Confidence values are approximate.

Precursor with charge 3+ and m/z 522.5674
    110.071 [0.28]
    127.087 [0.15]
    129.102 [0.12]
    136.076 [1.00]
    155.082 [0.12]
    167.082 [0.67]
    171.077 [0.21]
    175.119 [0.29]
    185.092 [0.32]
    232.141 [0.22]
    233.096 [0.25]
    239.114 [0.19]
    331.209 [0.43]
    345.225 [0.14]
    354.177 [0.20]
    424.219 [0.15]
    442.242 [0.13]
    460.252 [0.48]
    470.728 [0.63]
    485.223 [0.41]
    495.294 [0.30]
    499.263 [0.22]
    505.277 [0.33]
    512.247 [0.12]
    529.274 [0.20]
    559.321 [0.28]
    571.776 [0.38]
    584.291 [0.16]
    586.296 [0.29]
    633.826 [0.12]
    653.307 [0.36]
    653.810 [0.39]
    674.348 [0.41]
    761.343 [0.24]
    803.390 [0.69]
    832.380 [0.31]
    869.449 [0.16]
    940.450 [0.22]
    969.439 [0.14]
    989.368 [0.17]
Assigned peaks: y1 +R at 175.119, y2 +G at 232.141, y3 +V at 331.209, y4 +E at 460.252, y5 +V at 559.321, y6 +D at 674.348, y7 +E at 803.390, y8 +H at 940.450, y8^2+ at 470.728, y10^2+ +TT at 571.776, y11^2+ +Y at 653.307, y4-H2O at 442.242, y9-H2O^2+ at 512.247, b8-H2O at 989.368, a2 at 233.096, int(TH) at 239.114, imm H at 110.071, imm Y at 136.076, y11^2+ iso1 at 653.810
Leading candidate: EMYTTHEDVEVGR
Posterior probability: 0.99
Mods: none
Monoisotopic mass: 1564.6828 Da
Precursor error: -1.5 ppm
Explained intensity: 58%
Backbone bonds with an ion: 10 of 12
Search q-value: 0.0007
Order not shown by the fragments: E1-M2

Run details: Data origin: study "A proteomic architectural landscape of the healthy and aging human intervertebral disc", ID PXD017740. The sample derives from Homo sapiens. The sample: material: intervertebral disc; extract: 4M guanidine hydrochloride extract, tryptic peptides; fraction: high pH reversed-phase fraction 2. enzyme=trypsin. How were the spectra acquired? On Orbitrap Fusion Lumos, using HCD.